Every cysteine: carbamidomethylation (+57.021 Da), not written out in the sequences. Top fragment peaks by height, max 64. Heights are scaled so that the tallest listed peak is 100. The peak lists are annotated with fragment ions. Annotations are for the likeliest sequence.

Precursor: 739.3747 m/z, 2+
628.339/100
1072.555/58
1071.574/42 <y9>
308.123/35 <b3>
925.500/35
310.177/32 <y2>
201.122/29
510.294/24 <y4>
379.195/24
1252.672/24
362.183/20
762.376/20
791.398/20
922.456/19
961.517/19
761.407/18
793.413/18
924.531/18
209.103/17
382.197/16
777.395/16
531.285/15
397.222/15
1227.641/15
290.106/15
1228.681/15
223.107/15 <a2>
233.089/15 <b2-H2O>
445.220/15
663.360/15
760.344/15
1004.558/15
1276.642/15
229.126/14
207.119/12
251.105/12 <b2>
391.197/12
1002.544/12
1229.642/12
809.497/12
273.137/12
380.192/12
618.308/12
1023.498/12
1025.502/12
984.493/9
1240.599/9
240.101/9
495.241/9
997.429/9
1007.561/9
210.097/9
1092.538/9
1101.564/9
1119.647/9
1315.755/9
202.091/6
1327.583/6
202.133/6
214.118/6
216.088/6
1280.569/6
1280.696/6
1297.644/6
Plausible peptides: {"YSGVFDSIVTVYK": "90%"}
Modified residues: none | Formula: C70H104N14O21 | Monoisotopic mass: 1476.7500 Da | Mass error: -10.3 ppm | Intensity explained: 16% | Cleavages seen: 5 of 12 | Precursor neutral mass: 1476.735 Da | Residues whose order the peaks leave open: Y1-S2, F5-V9, T10-V11, Y12-K13

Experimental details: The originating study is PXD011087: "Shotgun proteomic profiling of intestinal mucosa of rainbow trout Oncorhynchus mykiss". Biological source: Oncorhynchus mykiss. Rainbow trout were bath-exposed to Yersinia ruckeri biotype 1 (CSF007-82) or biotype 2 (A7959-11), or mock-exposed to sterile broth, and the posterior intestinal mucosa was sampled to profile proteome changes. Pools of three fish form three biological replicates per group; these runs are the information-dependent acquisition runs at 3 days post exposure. Experimental condition: material: posterior intestinal mucosa; treatment: Yersinia ruckeri biotype 2 (A7959-11) bath exposure; time: 3 days post exposure; extract: FASP tryptic digest. The digest was prepared with trypsin. Instrument = TripleTOF 5600.